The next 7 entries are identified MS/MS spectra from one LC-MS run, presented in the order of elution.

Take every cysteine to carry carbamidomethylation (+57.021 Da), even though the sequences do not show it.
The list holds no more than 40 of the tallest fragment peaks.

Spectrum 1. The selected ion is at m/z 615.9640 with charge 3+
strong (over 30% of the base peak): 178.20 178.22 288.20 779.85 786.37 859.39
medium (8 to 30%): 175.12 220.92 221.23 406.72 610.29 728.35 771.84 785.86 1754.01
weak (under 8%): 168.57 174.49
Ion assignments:
175.12: y1
288.20: y2
728.35: y12++
785.86: y13++
859.39: y14++
779.85: b13++
610.29: prec-NH3+++
786.37: y13++ isotope
ID: KFDGHRCTGQQQDIR
Reliability: fairly confident
Other candidates: none found

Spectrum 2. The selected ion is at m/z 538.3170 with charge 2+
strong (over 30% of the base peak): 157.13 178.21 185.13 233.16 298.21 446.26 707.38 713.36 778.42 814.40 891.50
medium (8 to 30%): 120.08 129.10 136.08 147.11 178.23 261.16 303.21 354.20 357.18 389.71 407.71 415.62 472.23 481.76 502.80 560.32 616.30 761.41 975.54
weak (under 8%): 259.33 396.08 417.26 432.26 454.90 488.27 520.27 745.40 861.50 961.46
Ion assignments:
147.11: y1
303.21: y2
432.26: y3
560.32: y4
707.38: y5
354.20: y5++
778.42: y6
389.71: y6++
891.50: y7
446.26: y7++
502.80: y8++
185.13: b2
298.21: b3
129.10: y1-H2O
157.13: a2
120.08: imm. F
ID: ALLAFQERK
Reliability: confident
Other candidates: none found

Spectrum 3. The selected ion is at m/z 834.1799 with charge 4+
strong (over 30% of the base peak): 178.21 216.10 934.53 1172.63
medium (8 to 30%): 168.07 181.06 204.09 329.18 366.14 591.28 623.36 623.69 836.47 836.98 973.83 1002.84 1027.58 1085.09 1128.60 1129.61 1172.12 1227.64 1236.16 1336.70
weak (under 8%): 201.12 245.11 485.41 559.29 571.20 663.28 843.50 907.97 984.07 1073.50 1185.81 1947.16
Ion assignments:
559.29: y4
843.50: y6
836.47: y14++
934.53: y16++
623.36: y16+++
984.07: y17++
1027.58: y18++
1085.09: y19++
1128.60: y20++
1172.12: y21++
1236.16: y22++
216.10: b2
329.18: b3
663.28: b6
1227.64: y22-NH3++
201.12: int IS
1172.63: y21++ isotope
ID: SQISSCSLQSSDSVPVGLCKGSLIRKPWEK
Reliability: fairly confident
Other candidates: none found

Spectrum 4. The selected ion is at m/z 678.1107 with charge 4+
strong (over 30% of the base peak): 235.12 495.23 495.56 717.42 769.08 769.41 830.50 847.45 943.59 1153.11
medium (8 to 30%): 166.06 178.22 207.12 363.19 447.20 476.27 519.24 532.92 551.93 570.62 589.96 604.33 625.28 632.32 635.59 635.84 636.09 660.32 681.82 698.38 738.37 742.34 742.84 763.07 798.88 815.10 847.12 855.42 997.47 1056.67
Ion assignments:
363.19: y3
476.27: y4
604.33: y5
717.42: y6
830.50: y7
943.59: y8
1056.67: y9
698.38: y18+++
1153.11: y20++
769.08: y20+++
847.12: y22+++
635.59: y22++++
551.93: b15+++
447.20: int PHPD
635.84: y22++++ isotope
636.09: y22++++ 2nd isotope
769.41: y20+++ isotope
847.45: y22+++ isotope
ID: AVPHPDSRPDTIDHDLLLLQLSEK
Reliability: fairly confident
Other candidates: none found

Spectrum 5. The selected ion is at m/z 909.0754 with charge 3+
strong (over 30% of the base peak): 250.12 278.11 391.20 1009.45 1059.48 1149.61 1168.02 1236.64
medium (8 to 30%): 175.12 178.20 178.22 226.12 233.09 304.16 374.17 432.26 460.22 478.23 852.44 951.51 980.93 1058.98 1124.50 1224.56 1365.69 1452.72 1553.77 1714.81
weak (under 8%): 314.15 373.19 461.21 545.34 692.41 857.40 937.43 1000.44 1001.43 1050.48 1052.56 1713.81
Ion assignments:
175.12: y1
304.16: y2
432.26: y3
545.34: y4
692.41: y5
852.44: y6
951.51: y7
1052.56: y8
1149.61: y9
1236.64: y10
1365.69: y11
1452.72: y12
1553.77: y13
1713.81: y14
857.40: y14++
937.43: y15++
980.93: y16++
1009.45: y17++
1058.98: y18++
1124.50: y19++
1168.02: y20++
1224.56: y21++
278.11: b2
391.20: b3
478.23: b4
1000.44: y17-H2O++
373.19: b3-H2O
374.17: b3-NH3
460.22: b4-H2O
250.12: a2
1059.48: y18++ isotope
1714.81: y14 isotope
ID: NYLSMVGSCCTSESPTVCFLKER
Reliability: confident
Other candidates: none found

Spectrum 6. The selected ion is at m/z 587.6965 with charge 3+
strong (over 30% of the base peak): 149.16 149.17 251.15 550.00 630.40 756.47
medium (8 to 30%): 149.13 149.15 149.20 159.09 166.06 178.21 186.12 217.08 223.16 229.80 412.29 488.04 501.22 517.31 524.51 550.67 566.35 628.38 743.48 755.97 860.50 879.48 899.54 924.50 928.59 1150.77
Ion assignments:
517.31: y5
630.40: y6
743.48: y7
928.59: y9
755.97: y14++
550.00: y15+++
251.15: b2
566.35: b10++
223.16: a2
412.29: int LLGK
756.47: y14++ isotope
ID: LHDLQLLGKLLLTGAR
Reliability: fairly confident
Other candidates: none found

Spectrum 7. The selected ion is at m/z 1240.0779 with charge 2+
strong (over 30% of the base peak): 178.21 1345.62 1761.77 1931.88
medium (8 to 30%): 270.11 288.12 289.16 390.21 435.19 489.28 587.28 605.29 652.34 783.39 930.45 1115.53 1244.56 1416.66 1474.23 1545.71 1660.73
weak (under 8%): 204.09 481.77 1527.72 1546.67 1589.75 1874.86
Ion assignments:
289.16: y3
390.21: y4
489.28: y5
652.34: y6
783.39: y7
930.45: y8
1115.53: y10
1345.62: y12
1416.66: y13
1545.71: y14
1660.73: y15
1761.77: y16
1874.86: y17
1931.88: y18
288.12: b3
435.19: b4
605.29: b6
270.11: b3-H2O
587.28: b6-H2O
ID: DTAFLGITDEATEGQFMYVTGGR
Reliability: confident
Other candidates: none found

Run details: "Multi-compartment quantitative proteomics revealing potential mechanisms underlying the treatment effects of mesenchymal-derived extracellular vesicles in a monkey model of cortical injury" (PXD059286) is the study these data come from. Sampled organism(s): Macaca mulatta. Sample conditions: material: depleted plasma; health: cortical injury of primary motor cortex; time: 14 days after injury (before second infusion). Proteins were cut into peptides with trypsin. MS/MS on Orbitrap Fusion Lumos, fragmentation by HCD.